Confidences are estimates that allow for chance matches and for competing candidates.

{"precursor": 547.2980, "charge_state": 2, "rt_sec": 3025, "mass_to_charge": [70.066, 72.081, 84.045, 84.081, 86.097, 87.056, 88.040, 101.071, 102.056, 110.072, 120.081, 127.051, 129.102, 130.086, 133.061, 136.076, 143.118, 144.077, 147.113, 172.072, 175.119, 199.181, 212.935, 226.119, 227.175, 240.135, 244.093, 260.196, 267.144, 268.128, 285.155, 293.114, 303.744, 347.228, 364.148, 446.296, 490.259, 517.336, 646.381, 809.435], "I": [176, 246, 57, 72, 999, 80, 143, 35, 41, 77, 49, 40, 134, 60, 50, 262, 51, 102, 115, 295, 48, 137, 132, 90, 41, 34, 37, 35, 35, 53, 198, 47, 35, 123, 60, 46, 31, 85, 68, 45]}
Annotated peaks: 147.113 is y1 +K, 260.196 is y2 +I, 347.228 is y3 +S, 446.296 is y4 +V, 517.336 is y5 +A, 646.381 is y6 +E, 809.435 is y7 +Y, 172.072 is b2 +NG, 285.155 is b3 +L, 129.102 is y1-H2O, 130.086 is y1-NH3, 267.144 is b3-H2O, 268.128 is b3-NH3, 87.056 is a1, 144.077 is a2, 293.114 is YE internal, 364.148 is YEA internal, 72.081 is imm V, 84.045 is imm E-H2O, 84.081 is imm K-NH3, 86.097 is imm L/I, 102.056 is imm E, 136.076 is imm Y
Peptide call: NGLYEAVSIK (99%)
Precursor error: -0.1 ppm
Matched intensity: 73%
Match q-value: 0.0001
Neutral mass: 1092.581 Da

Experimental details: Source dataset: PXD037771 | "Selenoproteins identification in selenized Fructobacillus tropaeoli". Organism(s): Fructobacillus tropaeoli. Sample details: strain: CRL 2034; material: cell-free extract; medium: MRSf; time: 24 h growth; extract: size-exclusion chromatography selenium peak fraction, trypsin digest. Digest: trypsin. Spectra were recorded on Q Exactive HF using HCD fragmentation.